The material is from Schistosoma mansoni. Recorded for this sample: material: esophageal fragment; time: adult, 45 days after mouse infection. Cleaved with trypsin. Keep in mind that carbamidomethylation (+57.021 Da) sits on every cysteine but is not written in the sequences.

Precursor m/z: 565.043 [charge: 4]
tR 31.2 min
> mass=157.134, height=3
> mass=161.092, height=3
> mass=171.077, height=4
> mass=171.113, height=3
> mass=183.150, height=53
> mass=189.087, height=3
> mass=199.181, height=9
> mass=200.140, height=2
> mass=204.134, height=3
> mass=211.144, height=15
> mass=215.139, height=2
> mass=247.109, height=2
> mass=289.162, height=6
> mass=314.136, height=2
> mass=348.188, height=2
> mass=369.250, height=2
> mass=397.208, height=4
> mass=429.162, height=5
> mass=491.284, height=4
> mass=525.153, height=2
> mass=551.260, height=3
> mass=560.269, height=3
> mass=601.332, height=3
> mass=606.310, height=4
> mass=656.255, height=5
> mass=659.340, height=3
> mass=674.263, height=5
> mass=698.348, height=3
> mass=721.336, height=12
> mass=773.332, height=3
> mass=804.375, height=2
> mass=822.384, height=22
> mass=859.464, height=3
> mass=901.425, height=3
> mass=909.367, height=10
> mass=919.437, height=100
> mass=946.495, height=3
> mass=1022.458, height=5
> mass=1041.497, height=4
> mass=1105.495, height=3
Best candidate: KNETKDPILLSGTHVM[+15.9949]EGSGK 60%; else other 40%
Neutral mass: 2256.143 Da
Fragment matches:
y11-CH4SO: 1041.497
b5: 601.332
b17-H2O++: 946.495
y11: 1105.495
b6-H2O: 698.348
y6-CH4SO: 560.269
y7-CH4SO: 659.340
y2: 204.134
y4: 348.188